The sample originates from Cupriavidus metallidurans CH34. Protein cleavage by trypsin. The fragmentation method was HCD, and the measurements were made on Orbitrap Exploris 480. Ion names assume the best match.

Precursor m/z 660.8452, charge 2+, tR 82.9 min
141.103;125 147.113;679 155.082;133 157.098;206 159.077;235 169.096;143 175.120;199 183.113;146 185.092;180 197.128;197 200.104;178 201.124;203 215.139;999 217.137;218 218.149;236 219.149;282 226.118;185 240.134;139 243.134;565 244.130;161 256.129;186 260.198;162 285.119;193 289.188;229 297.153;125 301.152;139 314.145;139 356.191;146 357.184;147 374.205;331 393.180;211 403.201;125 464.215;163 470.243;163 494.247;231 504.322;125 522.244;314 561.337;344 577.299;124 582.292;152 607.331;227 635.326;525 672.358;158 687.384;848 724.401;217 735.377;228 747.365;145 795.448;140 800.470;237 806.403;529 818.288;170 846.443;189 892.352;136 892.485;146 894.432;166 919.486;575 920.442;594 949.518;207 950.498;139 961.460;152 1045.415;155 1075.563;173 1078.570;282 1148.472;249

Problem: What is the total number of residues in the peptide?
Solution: A total of 12 residues.

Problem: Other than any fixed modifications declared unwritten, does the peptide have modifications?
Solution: Nope.

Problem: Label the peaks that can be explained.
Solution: {"y1": 147.11, "y2": 260.20, "y4": 504.32, "y5": 561.34, "y6": 724.40, "y7": 795.45, "y8": 892.49, "y9": 949.52, "y10": 1078.57, "b2": 243.13, "a2": 215.14, "int. GPA": 226.12}

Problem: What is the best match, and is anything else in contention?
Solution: LEEGPAYGPFLK, 99%

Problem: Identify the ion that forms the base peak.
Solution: Assignment for m/z 215.139: a2, i.e. the first 2 residues (LE), charge 1+, minus CO.

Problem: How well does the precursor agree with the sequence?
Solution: Theory gives m/z 660.8454; the error is then -0.2 ppm.

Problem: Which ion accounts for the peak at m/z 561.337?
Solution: The m/z 561.337 peak is y5, meaning the last 5 residues (GPFLK), charge 1+.

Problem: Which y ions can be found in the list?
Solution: y1, y2, y4, y5, y6, y7, y8, y9 and y10.